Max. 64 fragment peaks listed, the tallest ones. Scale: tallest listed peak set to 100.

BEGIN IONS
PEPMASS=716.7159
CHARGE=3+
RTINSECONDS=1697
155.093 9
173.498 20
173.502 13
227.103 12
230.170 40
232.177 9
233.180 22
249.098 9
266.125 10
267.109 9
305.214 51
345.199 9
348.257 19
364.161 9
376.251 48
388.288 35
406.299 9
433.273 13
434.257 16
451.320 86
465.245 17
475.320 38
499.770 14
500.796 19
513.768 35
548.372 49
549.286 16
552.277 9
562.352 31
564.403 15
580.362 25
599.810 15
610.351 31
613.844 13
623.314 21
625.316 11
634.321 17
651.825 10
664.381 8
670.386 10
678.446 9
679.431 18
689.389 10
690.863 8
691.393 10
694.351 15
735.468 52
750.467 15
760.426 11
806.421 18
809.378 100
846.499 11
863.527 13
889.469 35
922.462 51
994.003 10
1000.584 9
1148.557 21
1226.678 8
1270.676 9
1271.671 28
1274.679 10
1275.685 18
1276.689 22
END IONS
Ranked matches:
1. (tmtpro)-C(cam)SAADLPEHQGNLK(tmtpro), probability 0.99
Elemental formula: C79[13C]14H152N22[15N]4O29S; Precursor mass error: -1.5 ppm; Cleavages seen: 12 of 13; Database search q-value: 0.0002; Protein: Disabled homolog 2-interacting protein (Dab2ip, Q6P730); Residues: 266-279; Organism: Rattus norvegicus; Order taken from the database: P7-E8
Peak labels:
- 451.320: y1
- 564.403: y2
- 678.446: y3
- 735.468: y4
- 863.527: y5
- 1000.584: y6
- 500.796: y6(2+)
- 1226.678: y8
- 613.844: y8(2+)
- 670.386: y9(2+)
- 465.245: b1
- 552.277: b2
- 623.314: b3
- 694.351: b4
- 809.378: b5
- 922.462: b6
- 1148.557: b8
- 846.499: y5-NH3
- 364.161: int. PEH
- 305.214: intact tag

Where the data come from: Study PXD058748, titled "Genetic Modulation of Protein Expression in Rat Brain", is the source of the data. Organism of origin: Rattus norvegicus. Experimental condition: material: whole brain. Digested with trypsin. These are HCD spectra acquired on Orbitrap Fusion.